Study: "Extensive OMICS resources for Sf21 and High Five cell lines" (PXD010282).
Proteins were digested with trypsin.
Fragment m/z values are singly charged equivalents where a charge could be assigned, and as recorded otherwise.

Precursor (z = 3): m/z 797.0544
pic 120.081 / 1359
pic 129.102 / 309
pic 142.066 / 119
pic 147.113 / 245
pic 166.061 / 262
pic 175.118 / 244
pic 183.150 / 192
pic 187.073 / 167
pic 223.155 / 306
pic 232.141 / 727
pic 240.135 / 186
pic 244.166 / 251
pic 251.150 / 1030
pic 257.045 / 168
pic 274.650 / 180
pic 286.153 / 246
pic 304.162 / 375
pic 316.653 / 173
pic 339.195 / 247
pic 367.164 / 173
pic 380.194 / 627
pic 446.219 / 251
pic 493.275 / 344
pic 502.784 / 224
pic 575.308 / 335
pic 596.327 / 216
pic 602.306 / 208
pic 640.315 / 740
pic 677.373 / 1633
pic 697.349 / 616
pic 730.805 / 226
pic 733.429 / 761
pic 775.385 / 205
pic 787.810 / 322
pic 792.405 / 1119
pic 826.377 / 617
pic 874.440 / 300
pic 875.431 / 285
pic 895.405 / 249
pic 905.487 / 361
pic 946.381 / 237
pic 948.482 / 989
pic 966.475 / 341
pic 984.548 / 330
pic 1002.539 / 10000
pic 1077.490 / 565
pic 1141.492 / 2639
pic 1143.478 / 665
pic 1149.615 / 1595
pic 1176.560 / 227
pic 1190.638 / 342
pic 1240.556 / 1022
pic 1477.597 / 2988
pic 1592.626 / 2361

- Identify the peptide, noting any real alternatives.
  {"LHELM(+15.99)GEEADVFPIDNRYPK": "99%"}

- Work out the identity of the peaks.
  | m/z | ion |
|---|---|
| 120.081 | immonium F |
| 129.102 | y1-H2O+ |
| 147.113 | y1+ |
| 187.073 | internal GE |
| 223.155 | a2+ |
| 244.166 | y2+ |
| 251.150 | b2+ |
| 339.195 | y5++ |
| 380.194 | b3+ |
| 493.275 | b4+ |
| 575.308 | y9++ |
| 640.315 | b5+ |
| 677.373 | y5+ |
| 775.385 | y6-NH3+ |
| 792.405 | y6+ |
| 826.377 | b7+ |
| 875.431 | y15++ |
| 905.487 | y7+ |
| 1002.539 | y8+ |
| 1077.490 | b10-CH4SO+ |
| 1141.492 | b10+ |
| 1149.615 | y9+ |
| 1176.560 | b11-CH4SO+ |
| 1240.556 | b11+ |

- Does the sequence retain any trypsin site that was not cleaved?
  1 found, after R17.

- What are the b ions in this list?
  b2, b3, b4, b5, b7, b10 and b11.

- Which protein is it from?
  Myosin heavy chain 95F isoform X1 (LOC113500466, A0A7E5W9C5, Trichoplusia ni), residues 22 to 41.

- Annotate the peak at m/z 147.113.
  m/z 147.113 is y1+: the last residue (K), charge 1+.